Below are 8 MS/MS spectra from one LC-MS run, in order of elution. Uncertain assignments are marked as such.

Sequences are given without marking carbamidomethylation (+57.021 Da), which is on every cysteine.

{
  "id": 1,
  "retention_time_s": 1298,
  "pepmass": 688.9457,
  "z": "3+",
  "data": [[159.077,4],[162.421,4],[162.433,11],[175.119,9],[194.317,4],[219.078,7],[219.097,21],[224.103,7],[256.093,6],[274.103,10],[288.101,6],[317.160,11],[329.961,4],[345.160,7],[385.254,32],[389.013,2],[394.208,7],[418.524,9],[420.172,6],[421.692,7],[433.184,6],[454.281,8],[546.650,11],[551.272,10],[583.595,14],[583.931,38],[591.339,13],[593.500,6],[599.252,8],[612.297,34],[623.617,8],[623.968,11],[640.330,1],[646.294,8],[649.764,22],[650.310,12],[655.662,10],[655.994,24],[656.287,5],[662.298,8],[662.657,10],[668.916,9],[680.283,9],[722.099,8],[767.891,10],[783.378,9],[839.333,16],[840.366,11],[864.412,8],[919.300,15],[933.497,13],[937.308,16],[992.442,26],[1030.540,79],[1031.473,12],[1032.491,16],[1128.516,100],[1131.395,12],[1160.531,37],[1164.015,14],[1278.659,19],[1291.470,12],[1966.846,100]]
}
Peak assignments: y(1) +R 175.119, y(3) +PL 385.254, y(5)++ +HS[+79.9663] 345.160, y(9) 1031.473, y(10) +P 1128.516, y(15)++ 840.366, b(2) +M[+15.9949]A 219.078, b(8) 937.308, b(10) +PP 1131.395, y(4)-H3PO4 454.281, y(5)-H3PO4 591.339, y(9)-H3PO4 933.497, y(10)-H3PO4 1030.540, b(3)-H3PO4 288.101, b(8)-H3PO4 839.333, b(8)-H2O 919.300, b(8)-H3PO4++ 420.172, parent-H3PO4+++ 656.287
Match: M[+15.9949]AS[+79.9663]PTHSEPPSASHS[+79.9663]PLR [95%]
Modified residues: oxidation on M1, phosphorylation on S3 and phosphorylation on S15

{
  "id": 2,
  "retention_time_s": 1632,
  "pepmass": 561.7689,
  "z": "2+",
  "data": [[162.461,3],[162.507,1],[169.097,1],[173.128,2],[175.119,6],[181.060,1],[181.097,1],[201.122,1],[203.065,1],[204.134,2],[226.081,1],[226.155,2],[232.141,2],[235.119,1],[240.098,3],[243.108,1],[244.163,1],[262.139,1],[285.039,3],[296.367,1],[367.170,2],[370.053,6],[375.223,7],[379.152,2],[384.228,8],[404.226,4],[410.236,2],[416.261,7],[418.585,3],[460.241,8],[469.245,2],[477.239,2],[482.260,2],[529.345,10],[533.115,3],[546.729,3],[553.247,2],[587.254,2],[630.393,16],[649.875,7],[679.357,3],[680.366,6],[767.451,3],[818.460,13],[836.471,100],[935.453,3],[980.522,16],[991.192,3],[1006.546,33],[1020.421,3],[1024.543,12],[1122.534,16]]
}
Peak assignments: y(1) +R 175.119, y(2) +G 232.141, y(4) +AL 416.261, y(5) +L 529.345, y(6) +T 630.393, y(7) +H 767.451, y(7)++ 384.228, y(7)-H2O++ 375.223, y(8)-H2O 836.471, parent 1122.534
Match: S[+79.9663]TSHTLALGR [65%]; STS[+79.9663]HTLALGR [25%]; ST[+79.9663]SHTLALGR [10%]
Same sequence; the site is what is uncertain.

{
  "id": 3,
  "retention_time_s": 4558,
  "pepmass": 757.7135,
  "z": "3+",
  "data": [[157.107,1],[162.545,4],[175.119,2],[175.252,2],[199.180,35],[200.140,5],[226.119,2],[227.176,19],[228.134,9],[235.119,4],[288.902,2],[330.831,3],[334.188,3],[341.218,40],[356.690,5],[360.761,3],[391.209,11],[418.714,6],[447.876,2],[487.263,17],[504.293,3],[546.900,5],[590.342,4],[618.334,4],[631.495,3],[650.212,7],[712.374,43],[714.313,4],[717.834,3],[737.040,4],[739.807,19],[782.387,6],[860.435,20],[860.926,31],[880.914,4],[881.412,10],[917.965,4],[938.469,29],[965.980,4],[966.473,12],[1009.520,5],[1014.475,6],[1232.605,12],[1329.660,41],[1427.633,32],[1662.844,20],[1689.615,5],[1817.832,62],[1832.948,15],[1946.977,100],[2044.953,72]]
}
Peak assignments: y(1) +R 175.119, y(5) 487.263, y(7) +PQ 712.374, y(7)++ 356.690, y(9) +PE 938.469, y(14) 1427.633, y(14)++ 714.313, y(17)++ +PVH 880.914, y(18) +G 1817.832, y(20) +NL 2044.953, b(2) +II 227.176, b(3) +N 341.218, y(1)-H2O 157.107, y(13)-H3PO4 1232.605, y(14)-H3PO4 1329.660, y(17)-H3PO4 1662.844, y(18)-H3PO4++ 860.435, y(19)-H3PO4 1832.948, y(20)-H3PO4 1946.977, y(20)-NH3++ 1014.475, a(2) 199.180, int. IN-CO 200.140, int. PQ 226.119, int. IN 228.134, int. HP 235.119, int. PVH 334.188, int. GPVH 391.209
Match: IINLGPVHPGPAS[+79.9663]PEPQPSGAR [90%]
Modified residues: phosphorylation on S13
Protein: Phosphatidylinositol-4,5-bisphosphate 4-phosphatase (LOC113045079, A0A6P6JMF6)
Location: 143-164

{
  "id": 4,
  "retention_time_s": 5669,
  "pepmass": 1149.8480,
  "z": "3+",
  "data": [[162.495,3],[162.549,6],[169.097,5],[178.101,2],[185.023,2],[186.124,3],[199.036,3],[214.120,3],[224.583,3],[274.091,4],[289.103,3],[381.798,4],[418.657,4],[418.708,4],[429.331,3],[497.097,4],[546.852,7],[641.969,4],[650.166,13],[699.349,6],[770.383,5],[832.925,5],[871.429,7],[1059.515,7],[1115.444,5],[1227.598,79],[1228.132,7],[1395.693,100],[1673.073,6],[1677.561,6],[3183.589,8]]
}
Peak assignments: y(7) 699.349, y(8) +A 770.383, y(9) +T 871.429, y(11) +ST 1059.515, y(13) +PA 1227.598, y(15) +PA 1395.693, b(2) +NV 214.120, a(2) 186.124, int. PA 169.097
Match: NVAWS[+79.9663]SSGQSSCPDLEPAVPAPASTTAGGSSVHR [15%]; NVAWSSSGQSS[+79.9663]CPDLEPAVPAPASTTAGGSSVHR [10%]; NVAWSS[+79.9663]SGQSSCPDLEPAVPAPASTTAGGSSVHR [10%]; NVAWSSSGQS[+79.9663]SCPDLEPAVPAPASTTAGGSSVHR [10%]
Same sequence; the site is what is uncertain.

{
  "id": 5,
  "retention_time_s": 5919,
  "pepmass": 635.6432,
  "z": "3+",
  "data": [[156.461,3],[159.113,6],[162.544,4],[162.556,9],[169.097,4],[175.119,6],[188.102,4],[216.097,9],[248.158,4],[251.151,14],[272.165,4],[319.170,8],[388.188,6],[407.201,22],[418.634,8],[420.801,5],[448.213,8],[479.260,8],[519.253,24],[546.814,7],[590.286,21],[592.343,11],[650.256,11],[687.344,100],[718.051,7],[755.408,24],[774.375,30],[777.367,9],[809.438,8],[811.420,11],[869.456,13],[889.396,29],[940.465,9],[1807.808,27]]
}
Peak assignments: y(1) +R 175.119, y(3) +GS 319.170, y(4) +E 448.213, y(5) +A 519.253, y(6) +A 590.286, y(7) +P 687.344, y(8) +S 774.375, y(9) +D 889.396, b(2) +LH 251.151, b(4) +LD 479.260, b(5) +L 592.343, b(6) +Y 755.408, b(7) +N 869.456, y(4)-NH3++ 216.097, int. PA 169.097
Match: LHLDLYNFDSPAAEGSR [99%]
Modified residues: none

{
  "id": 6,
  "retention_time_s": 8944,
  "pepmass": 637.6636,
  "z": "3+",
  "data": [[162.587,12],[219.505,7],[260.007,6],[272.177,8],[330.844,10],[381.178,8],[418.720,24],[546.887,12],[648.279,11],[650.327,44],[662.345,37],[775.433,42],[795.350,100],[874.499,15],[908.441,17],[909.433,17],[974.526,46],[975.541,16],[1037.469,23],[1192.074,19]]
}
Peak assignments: y(5) 648.279, y(6) +F 795.350, y(7) +L 908.441, y(8) +E 1037.469, b(6) 662.345, b(7) +L 775.433, b(8) +V 874.499
Match: ASKFDLLVELFQDEEK [90%]
Modified residues: none
Protein: Unconventional myosin-Va (LOC113061820, A0A6P6LTF3)
Location: 582-597

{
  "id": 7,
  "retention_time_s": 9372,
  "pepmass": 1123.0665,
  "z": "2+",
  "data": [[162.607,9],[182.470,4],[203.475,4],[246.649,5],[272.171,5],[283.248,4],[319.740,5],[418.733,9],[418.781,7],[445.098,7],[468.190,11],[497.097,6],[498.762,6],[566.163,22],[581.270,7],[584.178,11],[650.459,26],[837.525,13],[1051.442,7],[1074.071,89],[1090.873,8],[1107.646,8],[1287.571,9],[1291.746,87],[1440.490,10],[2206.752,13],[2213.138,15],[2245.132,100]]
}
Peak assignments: y(2) +PR 272.171, y(7) 837.525, y(10) +GNV 1107.646, y(12) +PS 1291.746, b(5) 584.178, b(9) 1051.442, b(5)-H2O 566.163, parent-H3PO4++ 1074.071, parent 2245.132
Match: [-17.0265]-QGS[+79.9663]FTIEKPSGNVPIELIPR [75%]; [-17.0265]-QGSFT[+79.9663]IEKPSGNVPIELIPR [15%]
Same sequence; the site is what is uncertain.

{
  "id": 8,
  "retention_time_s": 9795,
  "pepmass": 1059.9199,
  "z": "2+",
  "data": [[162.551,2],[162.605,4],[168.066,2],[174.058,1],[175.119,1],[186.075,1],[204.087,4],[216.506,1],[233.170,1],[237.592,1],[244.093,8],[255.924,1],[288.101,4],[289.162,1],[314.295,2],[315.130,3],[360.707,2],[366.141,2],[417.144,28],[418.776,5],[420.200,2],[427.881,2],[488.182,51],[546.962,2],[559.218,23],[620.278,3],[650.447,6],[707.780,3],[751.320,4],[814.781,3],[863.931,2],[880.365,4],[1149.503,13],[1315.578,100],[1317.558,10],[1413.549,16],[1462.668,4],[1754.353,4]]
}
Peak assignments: y(1) +R 175.119, y(2) +N 289.162, y(3) +M 420.200, y(5) +AE 620.278, y(6) +M 751.320, y(7) +E 880.365, y(10) +PTA 1149.503, y(12) +PS[+79.9663] 1413.549, b(1) +[+42.0106]-M 174.058, b(2) +N 288.101, b(3) +E 417.144, b(4) +A 488.182, b(5) +A 559.218, y(12)-H3PO4 1315.578, int. NE 244.093, int. NEA 315.130
Match: [+42.0106]-MNEAAFPS[+79.9663]PTAEMAEMNR [99%]
Modified residues: acetylation on the N-terminus and phosphorylation on S8
Protein: Mitochondrial fission factor (LOC113058631, A0A6P6LG34)
Location: 1-18

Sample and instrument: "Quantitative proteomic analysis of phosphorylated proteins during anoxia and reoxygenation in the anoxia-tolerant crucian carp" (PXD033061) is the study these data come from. Species sampled: Carassius carassius. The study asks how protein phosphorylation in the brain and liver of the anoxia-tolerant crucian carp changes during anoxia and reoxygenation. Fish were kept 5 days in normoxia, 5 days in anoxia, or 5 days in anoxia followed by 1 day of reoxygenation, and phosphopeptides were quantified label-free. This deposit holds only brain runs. Experimental condition: material: brain; extract: phosphopeptides (TiO2 enrichment). Proteins were digested with trypsin. The data come from Q Exactive.